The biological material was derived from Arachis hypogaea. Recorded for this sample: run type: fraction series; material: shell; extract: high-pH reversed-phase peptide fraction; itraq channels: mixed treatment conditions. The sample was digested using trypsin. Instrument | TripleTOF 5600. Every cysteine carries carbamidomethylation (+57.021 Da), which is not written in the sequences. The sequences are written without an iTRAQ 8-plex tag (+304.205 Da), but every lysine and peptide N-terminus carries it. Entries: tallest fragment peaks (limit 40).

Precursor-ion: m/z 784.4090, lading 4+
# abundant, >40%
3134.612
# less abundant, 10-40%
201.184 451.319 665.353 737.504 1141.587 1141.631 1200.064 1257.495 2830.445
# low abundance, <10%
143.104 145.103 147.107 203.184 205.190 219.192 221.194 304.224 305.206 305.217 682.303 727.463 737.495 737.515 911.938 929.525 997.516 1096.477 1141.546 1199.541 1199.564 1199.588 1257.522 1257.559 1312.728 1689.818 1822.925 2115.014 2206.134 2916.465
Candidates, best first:
#1 KPGEYEPSERPDPDSDYIK (very likely, 90%)
Modifications: only the fixed ones; Molecular formula: C118[13C]21H216N33[15N]3O45; Calculated monoisotopic mass: 3133.6336 Da; Bonds covered: 7 of 18; Order taken from the database: P2-E4, Y5-E6, P7-D12, P13-D14, S15-D16, Y17-I18
Matched peaks: {"451.319": "y_1", "665.353": "b_12 3+", "727.463": "y_3", "737.515": "b_1", "929.525": "y_5", "997.516": "b_12 2+", "1141.587": "y_7", "1199.564": "y_18 2+", "1200.064": "y_18 2+ iso1", "1312.728": "b_6", "1822.925": "y_13", "2115.014": "y_15", "2206.134": "b_14"}